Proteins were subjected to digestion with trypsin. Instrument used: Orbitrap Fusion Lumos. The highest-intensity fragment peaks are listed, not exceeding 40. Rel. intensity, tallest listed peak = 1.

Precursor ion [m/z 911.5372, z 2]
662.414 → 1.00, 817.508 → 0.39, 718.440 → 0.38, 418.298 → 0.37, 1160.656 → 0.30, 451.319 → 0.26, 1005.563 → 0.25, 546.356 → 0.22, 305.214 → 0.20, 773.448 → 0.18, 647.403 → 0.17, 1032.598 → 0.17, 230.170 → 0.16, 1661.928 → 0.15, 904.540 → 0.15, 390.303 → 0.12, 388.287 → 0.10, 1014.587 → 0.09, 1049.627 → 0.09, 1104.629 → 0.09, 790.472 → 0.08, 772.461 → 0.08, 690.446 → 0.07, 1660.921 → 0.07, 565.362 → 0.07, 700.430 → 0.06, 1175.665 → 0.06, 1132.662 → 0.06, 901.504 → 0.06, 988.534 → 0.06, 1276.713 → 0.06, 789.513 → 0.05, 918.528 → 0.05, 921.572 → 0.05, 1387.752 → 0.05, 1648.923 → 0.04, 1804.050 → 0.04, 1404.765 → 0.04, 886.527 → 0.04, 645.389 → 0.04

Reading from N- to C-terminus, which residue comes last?
Lysine, written K.

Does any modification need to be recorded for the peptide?
The answer is yes: a TMTpro tag on the N-terminus and a TMTpro tag on K11.

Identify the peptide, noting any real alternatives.
#1 (+304.21)-LQTAVSQQPNK(+304.21), 99%

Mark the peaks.
whole tag 305.214, a1 390.303, b1 418.298, y1 451.319, b2 546.356, y2 565.362, y3-17 645.389, b3 647.403, y3 662.414, a4 690.446, b4-18 700.430, b4 718.440, y4-18 772.461, y4-17 773.448, a5 789.513, y4 790.472, b5 817.508, b6-18 886.527, y5-17 901.504, b6 904.540, y5 918.528, y6-17 988.534, y6 1005.563, b7-18 1014.587, b7 1032.598, y7 1104.629, a8 1132.662, b8 1160.656, y8 1175.665, y9 1276.713, y10-17 1387.752, y10 1404.765

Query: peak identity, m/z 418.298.
It is b1 at m/z 418.298: the first residue (L), charge 1+.

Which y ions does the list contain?
y1, y2, y3, y4, y5, y6, y7, y8, y9 and y10.

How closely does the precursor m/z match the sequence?
A theoretical m/z of 911.5375 puts the error at -0.4 ppm.